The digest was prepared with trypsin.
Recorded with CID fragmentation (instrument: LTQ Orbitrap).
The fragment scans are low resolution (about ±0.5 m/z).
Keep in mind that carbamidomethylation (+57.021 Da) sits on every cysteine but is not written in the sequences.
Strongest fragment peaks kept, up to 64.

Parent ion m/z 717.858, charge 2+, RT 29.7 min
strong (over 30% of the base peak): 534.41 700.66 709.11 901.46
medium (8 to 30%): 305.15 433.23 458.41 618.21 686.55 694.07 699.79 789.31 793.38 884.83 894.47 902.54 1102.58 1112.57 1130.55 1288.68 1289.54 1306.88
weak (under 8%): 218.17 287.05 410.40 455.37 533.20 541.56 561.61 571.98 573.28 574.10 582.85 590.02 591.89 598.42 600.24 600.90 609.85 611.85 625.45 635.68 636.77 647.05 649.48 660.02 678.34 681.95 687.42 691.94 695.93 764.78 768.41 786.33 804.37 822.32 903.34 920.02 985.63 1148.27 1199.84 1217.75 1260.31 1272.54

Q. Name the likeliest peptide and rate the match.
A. GPVRMTGSDTQSAK
Certainty: 0.99

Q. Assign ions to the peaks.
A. 218.17 y2 +AK, 305.15 y3 +S, 433.23 y4 +Q, 534.41 y5 +T, 649.48 y6 +D, 793.38 y8 +GS, 894.47 y9 +T, 410.40 b4, 786.33 b8, 901.46 b9 +D, 1130.55 b11 +TQ, 1288.68 b13 +SA, 625.45 b6-NH3, 768.41 b8-H2O, 985.63 b10-NH3, 1112.57 b11-H2O, 1102.58 a11, 709.11 prec-H2O²⁺, 902.54 b9+i, 1289.54 b13+i